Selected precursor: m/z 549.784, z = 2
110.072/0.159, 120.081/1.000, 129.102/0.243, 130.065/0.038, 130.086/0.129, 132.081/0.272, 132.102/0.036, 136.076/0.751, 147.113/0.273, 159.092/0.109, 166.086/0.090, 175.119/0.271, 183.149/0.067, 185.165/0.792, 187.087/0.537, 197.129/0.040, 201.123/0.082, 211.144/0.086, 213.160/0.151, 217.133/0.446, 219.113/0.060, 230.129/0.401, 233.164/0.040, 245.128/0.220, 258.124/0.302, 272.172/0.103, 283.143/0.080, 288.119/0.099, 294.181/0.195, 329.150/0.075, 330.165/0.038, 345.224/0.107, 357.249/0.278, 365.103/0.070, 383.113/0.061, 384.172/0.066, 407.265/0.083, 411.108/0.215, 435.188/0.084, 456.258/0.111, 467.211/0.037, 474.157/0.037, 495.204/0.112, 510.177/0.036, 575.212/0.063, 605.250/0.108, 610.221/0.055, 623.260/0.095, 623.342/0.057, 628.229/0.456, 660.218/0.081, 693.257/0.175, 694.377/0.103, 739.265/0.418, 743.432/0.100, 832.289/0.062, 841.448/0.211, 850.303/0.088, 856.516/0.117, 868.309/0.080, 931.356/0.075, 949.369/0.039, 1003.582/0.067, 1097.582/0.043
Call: AWFATDLFK (high, 99%)
Molecular formula: C55H75N11O13; Monoisotopic mass: 1097.5546 Da; Matched intensity: 30%; Measured neutral mass: 1097.553 Da; Residues whose order the peaks leave open: A1-W2, T5-D6
What each peak is: [(120.08, "immonium F"), (129.10, "y1-H2O"), (130.09, "y1-NH3"), (147.11, "y1"), (159.09, "immonium W"), (230.13, "a2"), (258.12, "b2"), (288.12, "internal ATD"), (294.18, "y2"), (330.17, "internal TDL"), (407.27, "y3"), (435.19, "internal FATD"), (623.34, "y5"), (694.38, "y6"), (841.45, "y7")]

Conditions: Species in the dataset: Spodoptera frugiperda and Trichoplusia ni. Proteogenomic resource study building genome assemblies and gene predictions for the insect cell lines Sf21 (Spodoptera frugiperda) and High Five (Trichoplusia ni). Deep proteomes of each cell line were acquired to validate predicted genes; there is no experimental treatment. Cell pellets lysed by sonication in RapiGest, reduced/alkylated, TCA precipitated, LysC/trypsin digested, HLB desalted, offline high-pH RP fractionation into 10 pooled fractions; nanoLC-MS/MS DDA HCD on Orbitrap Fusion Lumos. Recorded for this sample: strain: Sf21; material: cells; extract: tryptic peptides, high pH reversed-phase prefractionated; method: MaxQuant Andromeda peak list, HCD FTMS. Digestion was done with trypsin. The software merged each recognised isotope cluster into one peak at charge 1.